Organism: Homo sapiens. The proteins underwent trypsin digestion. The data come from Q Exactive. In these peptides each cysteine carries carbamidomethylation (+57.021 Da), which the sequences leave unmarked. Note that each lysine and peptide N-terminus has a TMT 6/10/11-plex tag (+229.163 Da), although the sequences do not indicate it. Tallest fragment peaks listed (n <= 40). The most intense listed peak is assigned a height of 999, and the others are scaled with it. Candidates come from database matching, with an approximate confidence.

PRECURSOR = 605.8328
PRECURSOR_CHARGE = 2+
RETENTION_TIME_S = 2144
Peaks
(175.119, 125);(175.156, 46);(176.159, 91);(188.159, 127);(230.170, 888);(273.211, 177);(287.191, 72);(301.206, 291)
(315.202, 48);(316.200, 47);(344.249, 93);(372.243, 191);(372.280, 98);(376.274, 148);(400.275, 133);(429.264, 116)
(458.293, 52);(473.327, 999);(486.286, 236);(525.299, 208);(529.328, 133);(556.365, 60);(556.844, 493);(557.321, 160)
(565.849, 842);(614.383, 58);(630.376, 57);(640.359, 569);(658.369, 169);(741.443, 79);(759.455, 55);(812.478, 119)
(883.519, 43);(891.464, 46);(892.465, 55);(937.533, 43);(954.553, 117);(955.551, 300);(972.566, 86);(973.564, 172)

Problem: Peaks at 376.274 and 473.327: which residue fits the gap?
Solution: The distance between the peaks is 97.053, which fits the residue mass of proline (P), 97.053.

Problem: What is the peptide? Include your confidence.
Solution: AAGGAT[Phospho]PK, 98%

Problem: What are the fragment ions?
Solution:
mz,ion
230.17,tag ion
273.21,a1
301.21,b1
344.25,a2
372.24,b2
376.27,y1
429.26,b3
458.29,a4
473.33,y2
486.29,b4
529.33,a5
556.37,y3-H3PO4
556.84,precursor-H3PO4^2+
557.32,b5
640.36,b6-H3PO4
741.44,y6-H3PO4
812.48,y7-H3PO4

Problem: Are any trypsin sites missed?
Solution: Zero missed sites.

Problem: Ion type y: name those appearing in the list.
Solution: y1 and y2.

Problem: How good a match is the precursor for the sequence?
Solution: That is an error of -1.1 ppm, since the calculated m/z is 605.8335.